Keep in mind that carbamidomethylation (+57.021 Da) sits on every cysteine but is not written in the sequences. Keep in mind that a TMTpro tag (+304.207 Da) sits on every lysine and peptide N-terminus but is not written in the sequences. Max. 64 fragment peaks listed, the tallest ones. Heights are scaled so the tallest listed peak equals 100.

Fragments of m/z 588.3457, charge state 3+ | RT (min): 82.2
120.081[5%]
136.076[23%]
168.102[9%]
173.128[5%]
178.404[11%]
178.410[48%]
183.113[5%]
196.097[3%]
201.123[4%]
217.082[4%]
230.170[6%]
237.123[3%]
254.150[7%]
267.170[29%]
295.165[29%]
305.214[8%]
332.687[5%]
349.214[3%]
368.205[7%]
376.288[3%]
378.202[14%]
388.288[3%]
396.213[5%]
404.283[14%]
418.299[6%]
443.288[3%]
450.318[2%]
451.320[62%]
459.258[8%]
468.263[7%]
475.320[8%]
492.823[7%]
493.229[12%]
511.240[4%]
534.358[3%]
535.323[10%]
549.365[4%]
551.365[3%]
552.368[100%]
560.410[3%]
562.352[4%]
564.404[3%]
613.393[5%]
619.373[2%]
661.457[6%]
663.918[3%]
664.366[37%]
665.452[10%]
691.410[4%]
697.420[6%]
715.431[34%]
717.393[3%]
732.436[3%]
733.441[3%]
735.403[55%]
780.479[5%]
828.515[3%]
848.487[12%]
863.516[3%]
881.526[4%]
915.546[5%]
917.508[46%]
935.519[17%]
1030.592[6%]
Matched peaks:
* 136.08 = immonium Y
* 173.13 = internal LS-CO
* 183.11 = internal LS-H2O
* 201.12 = internal LS
* 305.21 = whole tag
* 349.21 = y3-H2O++
* 376.29 = a1
* 378.20 = internal LYT
* 404.28 = b1
* 451.32 = y1
* 534.36 = y2-H2O
* 535.32 = b2
* 552.37 = y2
* 664.37 = b3
* 697.42 = y3-H2O
* 715.43 = y3
* 717.39 = b4-H2O
* 735.40 = b4
* 828.52 = y4
* 848.49 = b5
* 915.55 = y5
* 917.51 = b6-H2O
* 935.52 = b6
* 1030.59 = b7-H2O
First choice: VMEALSLYTK (confidence 99%)
PTMs: only the fixed ones; Elemental formula: C68[13C]14H137N13[15N]4O22S; Calculated mass: 1762.0196 Da; Backbone bonds with an ion: 9 of 9; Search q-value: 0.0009; Protein's organism: Homo sapiens; Order taken from the database: none

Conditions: Species sampled: Homo sapiens. Experimental condition: strain: HCT116; material: cell lysate; extract: soluble fraction after 48-58 °C heat gradient; multiplexed treatments: water control, O-acetyl-ADP-ribose, ADP-ribose, nicotinamide, NAD, AMP (1 mM each). Proteolytic enzyme: trypsin. Acquisition: HCD on Orbitrap Fusion Lumos.